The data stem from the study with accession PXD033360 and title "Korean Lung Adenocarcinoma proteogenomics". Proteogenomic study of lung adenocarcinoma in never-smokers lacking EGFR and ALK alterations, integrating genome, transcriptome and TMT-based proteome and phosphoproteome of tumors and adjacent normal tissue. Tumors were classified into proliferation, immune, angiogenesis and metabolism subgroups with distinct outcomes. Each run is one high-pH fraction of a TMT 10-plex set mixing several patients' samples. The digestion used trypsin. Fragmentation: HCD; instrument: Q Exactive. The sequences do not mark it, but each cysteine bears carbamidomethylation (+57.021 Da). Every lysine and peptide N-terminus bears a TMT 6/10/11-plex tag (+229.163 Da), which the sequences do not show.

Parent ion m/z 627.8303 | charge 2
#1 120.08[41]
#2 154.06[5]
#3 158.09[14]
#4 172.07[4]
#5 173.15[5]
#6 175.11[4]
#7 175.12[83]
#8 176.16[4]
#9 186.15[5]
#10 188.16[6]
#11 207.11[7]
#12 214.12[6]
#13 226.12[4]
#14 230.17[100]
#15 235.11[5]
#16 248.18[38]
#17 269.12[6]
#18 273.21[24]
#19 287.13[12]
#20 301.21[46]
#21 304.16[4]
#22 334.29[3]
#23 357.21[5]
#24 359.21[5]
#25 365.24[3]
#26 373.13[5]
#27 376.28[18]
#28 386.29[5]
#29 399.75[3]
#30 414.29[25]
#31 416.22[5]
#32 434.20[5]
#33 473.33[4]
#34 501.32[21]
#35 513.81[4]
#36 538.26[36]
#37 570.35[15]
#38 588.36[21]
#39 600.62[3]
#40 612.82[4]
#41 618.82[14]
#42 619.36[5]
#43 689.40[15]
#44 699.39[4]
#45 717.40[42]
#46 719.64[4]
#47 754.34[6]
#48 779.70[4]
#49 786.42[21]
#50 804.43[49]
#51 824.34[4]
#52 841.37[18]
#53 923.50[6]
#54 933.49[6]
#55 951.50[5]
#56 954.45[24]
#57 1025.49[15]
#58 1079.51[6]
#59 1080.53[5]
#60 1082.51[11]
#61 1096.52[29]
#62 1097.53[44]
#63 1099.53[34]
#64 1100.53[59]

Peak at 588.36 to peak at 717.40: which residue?
The residue mass of glutamate (E) is 129.04, which matches the gap of 129.04.

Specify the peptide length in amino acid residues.
9 amino acid residues.

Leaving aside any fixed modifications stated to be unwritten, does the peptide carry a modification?
No.

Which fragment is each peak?
120.08 = imm. F, 158.09 = y1-NH3, 175.12 = y1, 207.11 = internal SF-CO, 230.17 = intact tag, 235.11 = internal SF, 273.21 = a1, 287.13 = y2-NH3, 301.21 = b1, 304.16 = y2, 386.29 = a2, 414.29 = b2, 434.20 = y3-NH3, 473.33 = a3, 501.32 = b3, 538.26 = y4, 570.35 = b4-H2O, 588.36 = b4, 618.82 = p-H2O++, 689.40 = a5, 699.39 = b5-H2O, 717.40 = b5, 754.34 = y6, 786.42 = b6-H2O, 804.43 = b6, 824.34 = y7-NH3, 841.37 = y7, 923.50 = a7, 933.49 = b7-H2O, 951.50 = b7, 954.45 = y8

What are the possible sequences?
ALSSESFER (99%)

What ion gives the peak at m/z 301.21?
Assignment for m/z 301.21: b1, i.e. the first residue (A), charge 1+.